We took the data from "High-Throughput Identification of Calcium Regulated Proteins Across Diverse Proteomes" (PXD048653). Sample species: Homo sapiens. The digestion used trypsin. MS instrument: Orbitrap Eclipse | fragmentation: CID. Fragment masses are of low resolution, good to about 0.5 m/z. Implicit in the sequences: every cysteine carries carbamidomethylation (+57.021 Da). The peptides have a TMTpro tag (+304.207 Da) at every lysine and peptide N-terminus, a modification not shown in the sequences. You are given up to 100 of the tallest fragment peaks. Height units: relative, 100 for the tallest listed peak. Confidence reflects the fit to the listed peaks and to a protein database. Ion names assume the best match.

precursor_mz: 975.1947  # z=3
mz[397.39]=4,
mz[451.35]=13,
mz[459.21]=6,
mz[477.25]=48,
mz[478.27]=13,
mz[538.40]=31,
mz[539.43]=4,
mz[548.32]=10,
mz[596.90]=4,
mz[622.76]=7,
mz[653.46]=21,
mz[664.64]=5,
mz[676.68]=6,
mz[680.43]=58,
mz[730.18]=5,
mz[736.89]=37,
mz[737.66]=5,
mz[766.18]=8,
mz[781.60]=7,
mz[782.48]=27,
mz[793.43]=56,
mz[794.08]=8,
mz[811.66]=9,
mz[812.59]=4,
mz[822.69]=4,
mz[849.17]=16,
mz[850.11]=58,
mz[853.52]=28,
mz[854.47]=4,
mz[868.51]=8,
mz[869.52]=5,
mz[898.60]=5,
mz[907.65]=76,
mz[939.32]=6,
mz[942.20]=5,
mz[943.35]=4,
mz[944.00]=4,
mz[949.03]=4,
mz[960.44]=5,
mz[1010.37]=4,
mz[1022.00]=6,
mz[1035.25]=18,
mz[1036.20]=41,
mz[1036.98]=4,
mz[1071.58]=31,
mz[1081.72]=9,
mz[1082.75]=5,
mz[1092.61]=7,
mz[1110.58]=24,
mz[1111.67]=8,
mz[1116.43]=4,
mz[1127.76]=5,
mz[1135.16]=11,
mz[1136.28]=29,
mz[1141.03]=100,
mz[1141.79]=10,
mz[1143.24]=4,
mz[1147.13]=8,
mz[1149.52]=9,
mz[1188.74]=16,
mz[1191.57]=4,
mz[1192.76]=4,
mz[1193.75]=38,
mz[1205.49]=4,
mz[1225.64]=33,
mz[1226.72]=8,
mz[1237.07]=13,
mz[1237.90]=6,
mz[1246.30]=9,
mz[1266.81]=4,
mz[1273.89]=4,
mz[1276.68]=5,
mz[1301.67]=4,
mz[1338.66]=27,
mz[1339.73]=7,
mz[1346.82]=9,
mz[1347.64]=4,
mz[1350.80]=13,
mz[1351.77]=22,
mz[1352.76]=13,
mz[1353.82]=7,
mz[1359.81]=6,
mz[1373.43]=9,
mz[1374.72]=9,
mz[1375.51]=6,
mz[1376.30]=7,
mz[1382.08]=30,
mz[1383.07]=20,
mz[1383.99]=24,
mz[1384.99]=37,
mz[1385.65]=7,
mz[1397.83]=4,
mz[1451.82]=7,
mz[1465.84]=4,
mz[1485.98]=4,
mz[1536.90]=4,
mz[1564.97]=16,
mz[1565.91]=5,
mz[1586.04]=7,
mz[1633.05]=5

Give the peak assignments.
y1 +K 451.35, y2 +S 538.40, y3 +D 653.46, y4 +E 782.48, y5 +A 853.52, y7 +EQ 1110.58, y8 +D 1225.64, y9 +L 1338.66, y10 +I 1451.82, y11 +L 1564.97, y15 2+ 1188.74, y16 2+ +D 1246.30, b2 +QD 548.32, b4 +TK 1081.72, b6 +YD 1359.81, b6 2+ 680.43, b7 2+ +L 736.89, b8 +I 1586.04, b8 2+ 793.43, b9 2+ +L 850.11, b10 2+ +D 907.65, b12 2+ +EQ 1036.20, b13 2+ +A 1071.58, b14 2+ +E 1136.28, b15 2+ +D 1193.75, y7-H2O 1092.61, b16 2+ or y16-H2O 2+ 1237.07, y2 isotope 539.43, y5 isotope 854.47, b4 isotope 1082.75, y7 isotope 1111.67, y9 isotope 1339.73, y11 isotope 1565.91

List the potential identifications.
QDTKYDLILDEQAEDSK
How sure: high
Lower-ranked matches: none

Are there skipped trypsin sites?
The count is 1, after K4.

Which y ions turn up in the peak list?
y1, y2, y3, y4, y5, y7, y8, y9, y10, y11, y15 and y16.